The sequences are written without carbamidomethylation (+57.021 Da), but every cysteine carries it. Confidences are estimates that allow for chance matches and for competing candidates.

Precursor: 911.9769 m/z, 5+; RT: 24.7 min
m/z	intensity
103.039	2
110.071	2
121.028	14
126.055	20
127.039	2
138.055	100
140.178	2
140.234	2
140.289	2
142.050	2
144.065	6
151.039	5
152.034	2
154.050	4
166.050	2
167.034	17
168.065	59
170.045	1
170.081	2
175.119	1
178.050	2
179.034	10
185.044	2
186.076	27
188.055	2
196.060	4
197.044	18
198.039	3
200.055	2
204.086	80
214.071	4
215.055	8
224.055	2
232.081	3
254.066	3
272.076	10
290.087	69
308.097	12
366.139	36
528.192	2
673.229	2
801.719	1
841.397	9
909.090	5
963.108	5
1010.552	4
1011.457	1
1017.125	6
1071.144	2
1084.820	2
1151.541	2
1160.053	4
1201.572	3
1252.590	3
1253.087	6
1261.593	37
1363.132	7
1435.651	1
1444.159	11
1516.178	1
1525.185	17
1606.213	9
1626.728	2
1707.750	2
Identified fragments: none
Top candidate: no confident match
Neutral mass: 4554.848 Da

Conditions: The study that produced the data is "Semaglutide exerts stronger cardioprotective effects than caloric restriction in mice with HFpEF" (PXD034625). organism=Mus musculus. Conditions of this sample: material: blood plasma. Protein cleavage by trypsin. Fragmentation type: HCD.